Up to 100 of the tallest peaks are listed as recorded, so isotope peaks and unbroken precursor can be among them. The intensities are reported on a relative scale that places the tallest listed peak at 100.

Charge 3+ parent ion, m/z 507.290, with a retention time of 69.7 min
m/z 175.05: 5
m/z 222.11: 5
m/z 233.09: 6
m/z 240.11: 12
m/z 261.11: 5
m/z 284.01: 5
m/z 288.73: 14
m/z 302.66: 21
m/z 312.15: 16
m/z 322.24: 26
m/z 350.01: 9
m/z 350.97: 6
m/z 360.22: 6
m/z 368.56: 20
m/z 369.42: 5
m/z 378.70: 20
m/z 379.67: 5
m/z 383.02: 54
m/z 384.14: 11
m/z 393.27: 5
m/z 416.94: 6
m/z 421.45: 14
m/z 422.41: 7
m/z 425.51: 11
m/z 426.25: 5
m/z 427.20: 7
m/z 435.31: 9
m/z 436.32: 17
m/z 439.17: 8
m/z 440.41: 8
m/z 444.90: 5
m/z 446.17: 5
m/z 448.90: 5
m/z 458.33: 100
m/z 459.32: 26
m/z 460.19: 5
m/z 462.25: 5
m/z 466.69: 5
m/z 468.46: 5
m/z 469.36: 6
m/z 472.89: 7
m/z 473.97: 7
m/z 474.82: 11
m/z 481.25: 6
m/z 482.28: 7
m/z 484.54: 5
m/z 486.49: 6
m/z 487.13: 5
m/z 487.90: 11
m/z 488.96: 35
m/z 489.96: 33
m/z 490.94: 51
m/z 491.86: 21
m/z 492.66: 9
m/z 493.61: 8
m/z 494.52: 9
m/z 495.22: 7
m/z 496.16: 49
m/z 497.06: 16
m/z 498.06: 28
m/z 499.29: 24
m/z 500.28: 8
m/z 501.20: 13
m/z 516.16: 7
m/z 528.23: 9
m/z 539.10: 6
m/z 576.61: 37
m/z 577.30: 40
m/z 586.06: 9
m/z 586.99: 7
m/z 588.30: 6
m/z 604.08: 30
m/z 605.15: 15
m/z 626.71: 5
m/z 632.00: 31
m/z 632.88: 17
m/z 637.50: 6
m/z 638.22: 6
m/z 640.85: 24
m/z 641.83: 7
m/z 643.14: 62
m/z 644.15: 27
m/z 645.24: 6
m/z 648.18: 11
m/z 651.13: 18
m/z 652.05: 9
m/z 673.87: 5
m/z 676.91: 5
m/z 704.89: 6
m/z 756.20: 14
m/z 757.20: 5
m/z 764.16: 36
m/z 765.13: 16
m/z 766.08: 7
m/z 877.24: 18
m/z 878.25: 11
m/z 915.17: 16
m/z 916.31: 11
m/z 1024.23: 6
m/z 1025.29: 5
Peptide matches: {"(pyro)-QKQPWLIFLAHR": 0.99}
Formula: C74H110N20O15; Theoretical neutral mass: 1518.8460 Da; Observed mass: 1518.848 Da; Residues the ladder does not order: none
Peak labels: [(643.14, "y5"), (383.02, "y3"), (496.16, "y4"), (577.30, "y9++"), (764.16, "b6"), (644.15, "y5 iso1"), (322.24, "y5++"), (640.85, "y10++"), (378.70, "y6++"), (651.13, "b5"), (877.24, "b7"), (765.13, "b6 iso1"), (497.06, "y4 iso1"), (312.15, "y2"), (756.20, "y6"), (501.20, "precursor-H2O+++"), (240.11, "b2"), (878.25, "b7 iso1"), (384.14, "y3 iso1"), (350.01, "b3-H2O"), (528.23, "y8++"), (435.31, "y7++"), (652.05, "b5 iso1"), (439.17, "b7++"), (704.89, "y11++"), (757.20, "y6 iso1"), (175.05, "y1")]

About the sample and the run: Digest: trypsin. Ions fragmented via CID. Low-resolution MS/MS; allow 0.5 m/z on fragment masses.